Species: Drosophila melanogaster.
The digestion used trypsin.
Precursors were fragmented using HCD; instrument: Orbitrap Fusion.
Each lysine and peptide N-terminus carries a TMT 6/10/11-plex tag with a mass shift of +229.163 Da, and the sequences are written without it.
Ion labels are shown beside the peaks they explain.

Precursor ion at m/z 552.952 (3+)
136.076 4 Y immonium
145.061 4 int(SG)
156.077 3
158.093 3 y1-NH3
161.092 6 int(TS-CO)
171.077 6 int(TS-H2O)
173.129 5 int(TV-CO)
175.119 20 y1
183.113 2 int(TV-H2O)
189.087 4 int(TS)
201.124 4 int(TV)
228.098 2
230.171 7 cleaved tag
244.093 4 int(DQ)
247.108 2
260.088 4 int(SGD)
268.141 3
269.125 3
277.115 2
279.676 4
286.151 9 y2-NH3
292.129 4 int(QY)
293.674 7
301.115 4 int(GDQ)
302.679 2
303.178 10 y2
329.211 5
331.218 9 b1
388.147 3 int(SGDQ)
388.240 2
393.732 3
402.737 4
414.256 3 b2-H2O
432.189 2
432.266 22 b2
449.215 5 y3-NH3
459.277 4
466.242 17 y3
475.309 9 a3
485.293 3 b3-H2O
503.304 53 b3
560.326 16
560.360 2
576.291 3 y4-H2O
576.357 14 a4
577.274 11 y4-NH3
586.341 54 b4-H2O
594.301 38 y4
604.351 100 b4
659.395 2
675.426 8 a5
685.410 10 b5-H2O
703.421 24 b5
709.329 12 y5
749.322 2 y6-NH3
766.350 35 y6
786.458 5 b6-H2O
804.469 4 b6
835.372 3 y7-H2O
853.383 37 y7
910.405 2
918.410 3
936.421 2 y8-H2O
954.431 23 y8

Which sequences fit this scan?
TTATVTSGDQYQR
ID confidence: confident
Other contenders: none

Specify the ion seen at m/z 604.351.
At m/z 604.351 the ion is b4, which denotes the first 4 residues (TTAT), charge 1+.

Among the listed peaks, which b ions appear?
b1, b2, b3, b4, b5 and b6.

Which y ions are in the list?
y1, y2, y3, y4, y5, y6, y7 and y8.